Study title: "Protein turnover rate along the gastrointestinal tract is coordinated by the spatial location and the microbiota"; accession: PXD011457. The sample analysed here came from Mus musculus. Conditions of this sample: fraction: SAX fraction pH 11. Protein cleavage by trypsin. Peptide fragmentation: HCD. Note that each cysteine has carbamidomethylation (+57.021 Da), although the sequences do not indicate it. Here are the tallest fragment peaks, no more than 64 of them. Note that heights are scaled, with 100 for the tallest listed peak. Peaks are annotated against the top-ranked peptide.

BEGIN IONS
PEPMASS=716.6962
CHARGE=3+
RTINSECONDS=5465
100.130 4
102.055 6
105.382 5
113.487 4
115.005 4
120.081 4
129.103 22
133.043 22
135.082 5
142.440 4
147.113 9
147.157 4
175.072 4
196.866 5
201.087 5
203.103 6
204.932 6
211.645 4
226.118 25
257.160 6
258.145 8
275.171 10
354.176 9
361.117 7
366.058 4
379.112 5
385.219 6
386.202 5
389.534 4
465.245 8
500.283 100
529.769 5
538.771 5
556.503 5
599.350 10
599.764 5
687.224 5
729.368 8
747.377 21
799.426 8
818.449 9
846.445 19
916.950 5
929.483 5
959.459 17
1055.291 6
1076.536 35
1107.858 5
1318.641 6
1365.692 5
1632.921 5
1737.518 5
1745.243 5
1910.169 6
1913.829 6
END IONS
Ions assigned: y1 = 147.113, y2 = 275.171, y4 = 500.283, y5 = 599.350, y7 = 799.426, y8 = 959.459, b6 = 747.377, b7 = 846.445, b9 = 1076.536, b9^2 = 538.771, y1-H2O = 129.103, y2-H2O = 257.160, y2-NH3 = 258.145, y3-H2O = 385.219, y3-NH3 = 386.202, b6-H2O = 729.368, b8-H2O = 929.483, b8-H2O^2 = 465.245, b9-H2O^2 = 529.769, a1 = 102.055, a7 = 818.449, int. AE = 201.087, int. PQ = 226.118, int. PQQ = 354.176, int. CAE = 361.117, Imm-F = 120.081, Imm-C(cam) = 133.043
Match: EIRFNSVTELCAEVPQQK [99%]
Chemical formula: C92H150N26O31S
Monoisotopic mass: 2147.0681 Da
Precursor mass error: -0.6 ppm
Explained intensity: 74%
Source protein: Polypeptide N-acetylgalactosaminyltransferase 4 (Galnt4, O08832)
Species: Mus musculus